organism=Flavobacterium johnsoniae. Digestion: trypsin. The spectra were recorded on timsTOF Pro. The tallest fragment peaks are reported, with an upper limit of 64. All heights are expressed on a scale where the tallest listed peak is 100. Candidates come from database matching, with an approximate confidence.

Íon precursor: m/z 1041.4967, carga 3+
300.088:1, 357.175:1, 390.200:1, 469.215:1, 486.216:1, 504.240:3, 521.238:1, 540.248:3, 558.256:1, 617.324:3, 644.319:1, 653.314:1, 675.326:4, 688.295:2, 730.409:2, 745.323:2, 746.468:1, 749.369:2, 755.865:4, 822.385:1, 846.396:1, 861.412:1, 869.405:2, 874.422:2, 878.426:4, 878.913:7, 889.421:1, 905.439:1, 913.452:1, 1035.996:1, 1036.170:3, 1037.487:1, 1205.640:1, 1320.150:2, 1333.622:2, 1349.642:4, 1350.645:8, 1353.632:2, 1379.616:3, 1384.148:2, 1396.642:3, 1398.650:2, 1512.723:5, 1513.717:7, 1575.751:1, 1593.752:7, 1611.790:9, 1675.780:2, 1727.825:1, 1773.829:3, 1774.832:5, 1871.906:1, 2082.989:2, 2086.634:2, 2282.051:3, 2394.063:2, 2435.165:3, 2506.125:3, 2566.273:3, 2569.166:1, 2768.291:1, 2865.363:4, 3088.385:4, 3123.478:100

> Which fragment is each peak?
| m/z | ion |
|---|---|
| 390.200 | y3 +ENK |
| 504.240 | y4 +N |
| 617.324 | y5 +L |
| 730.409 | y6 +I |
| 1349.642 | y11 |
| 675.326 | y11²⁺ |
| 1512.723 | y12 +Y |
| 913.452 | y15²⁺ +VIT |
| 2435.165 | y21 |
| 2865.363 | y25 |
| 357.175 | b3 +EQV |
| 486.216 | b4 +E |
| 688.295 | b6 +AM |
| 745.323 | b7 +G |
| 1396.642 | b13 |
| 1773.829 | b16 +ITY |
| 2506.125 | b22 |
| 1379.616 | b13-NH3 |
| 1593.752 | b15-NH3 |
| 878.426 | b16-H2O²⁺ |
| 878.913 | b16-NH3²⁺ |
| 1513.717 | y12 iso1 |
| 1774.832 | b16 iso1 |

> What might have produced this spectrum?
  EQVEAMGVHVGC(cam)VITYPDEFMILNENK 0.99

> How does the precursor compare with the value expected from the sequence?
Calculated m/z: 1041.4926; error: +4.0 ppm.